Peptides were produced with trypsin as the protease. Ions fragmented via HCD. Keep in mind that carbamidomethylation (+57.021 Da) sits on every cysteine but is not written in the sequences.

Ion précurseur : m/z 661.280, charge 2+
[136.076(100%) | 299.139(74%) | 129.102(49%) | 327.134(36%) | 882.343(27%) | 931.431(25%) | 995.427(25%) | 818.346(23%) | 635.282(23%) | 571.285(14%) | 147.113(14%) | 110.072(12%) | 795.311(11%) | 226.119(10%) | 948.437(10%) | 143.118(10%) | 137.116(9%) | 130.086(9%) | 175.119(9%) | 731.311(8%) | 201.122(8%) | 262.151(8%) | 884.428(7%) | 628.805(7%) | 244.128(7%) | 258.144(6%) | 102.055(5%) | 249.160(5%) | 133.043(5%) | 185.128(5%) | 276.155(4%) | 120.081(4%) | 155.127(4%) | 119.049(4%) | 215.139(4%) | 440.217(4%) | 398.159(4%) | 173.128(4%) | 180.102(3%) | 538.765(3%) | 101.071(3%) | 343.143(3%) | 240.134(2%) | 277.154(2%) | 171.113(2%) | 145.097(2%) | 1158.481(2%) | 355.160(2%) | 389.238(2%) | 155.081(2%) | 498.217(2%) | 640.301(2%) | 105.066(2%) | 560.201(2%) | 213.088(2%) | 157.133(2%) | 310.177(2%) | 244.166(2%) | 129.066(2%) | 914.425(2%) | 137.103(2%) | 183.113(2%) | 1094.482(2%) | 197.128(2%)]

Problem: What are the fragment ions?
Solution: 102.055 = imm(E), 133.043 = imm(C(cam)), 136.076 = imm(Y), 173.128 = LS-CO internal, 175.119 = y1+, 183.113 = LS-H2O internal, 201.122 = LS internal, 249.160 = YL-CO internal, 262.151 = y2+, 277.154 = YL internal, 299.139 = a2+, 327.134 = b2+, 398.159 = y6++, 440.217 = b3+, 498.217 = y8++, 571.285 = y5-CH4SO+, 635.282 = y5+, 731.311 = y6-CH4SO+, 795.311 = y6+, 818.346 = y7-CH4SO+, 882.343 = y7+, 931.431 = y8-CH4SO+, 995.427 = y8+, 1158.481 = y9+

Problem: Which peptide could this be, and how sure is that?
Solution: YYLSCPM(ox)ESR (firm)

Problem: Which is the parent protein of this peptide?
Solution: Semaphorin-7A (SEMA7A, O75326), residues 562 to 571.